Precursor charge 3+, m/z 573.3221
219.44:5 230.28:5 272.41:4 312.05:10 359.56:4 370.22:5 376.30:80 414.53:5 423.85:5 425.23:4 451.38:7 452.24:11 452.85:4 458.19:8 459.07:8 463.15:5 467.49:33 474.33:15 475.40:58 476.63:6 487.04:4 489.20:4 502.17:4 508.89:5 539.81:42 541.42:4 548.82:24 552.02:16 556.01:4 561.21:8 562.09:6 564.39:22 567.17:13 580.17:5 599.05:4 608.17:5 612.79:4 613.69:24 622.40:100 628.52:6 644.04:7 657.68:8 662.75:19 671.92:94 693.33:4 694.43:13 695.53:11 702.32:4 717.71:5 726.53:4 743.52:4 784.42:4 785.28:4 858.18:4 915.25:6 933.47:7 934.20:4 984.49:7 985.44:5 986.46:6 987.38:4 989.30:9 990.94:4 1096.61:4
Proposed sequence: [+229.1629]-ISQGSSGSYFVK[+229.1629]
Est. probability: 99%
Modifications: a TMT 6/10/11-plex tag on the N-terminus and a TMT 6/10/11-plex tag on K12
Formula: C72[13C]8H126N16[15N]2O23
Precursor error: -0.4 ppm
Bonds covered: 7 of 11
Peak identities:
- y1, 376.30
- y2, 475.40
- y3, 622.40
- y3²⁺, 312.05
- y7²⁺, 508.89
- y8²⁺, 552.02
- b5, 702.32
- b7²⁺, 423.85
- b8, 933.47
- b8²⁺, 467.49
- b9, 1096.61
- b9²⁺, 548.82
- b11²⁺, 671.92
- b3-NH3, 541.42
- b9-H2O²⁺, 539.81
- b11-H2O²⁺, 662.75

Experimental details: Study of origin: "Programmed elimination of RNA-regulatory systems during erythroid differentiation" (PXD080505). Species in the dataset: Homo sapiens and Mus musculus. The sample: material: sorted blood reticulocytes; method: TMT multiplexed, SPS-MS3 with FAIMS; fraction: BPRP fraction 02. The digest was prepared with trypsin. The data were collected using CID fragmentation. Fragment m/z values are accurate only to about 0.5.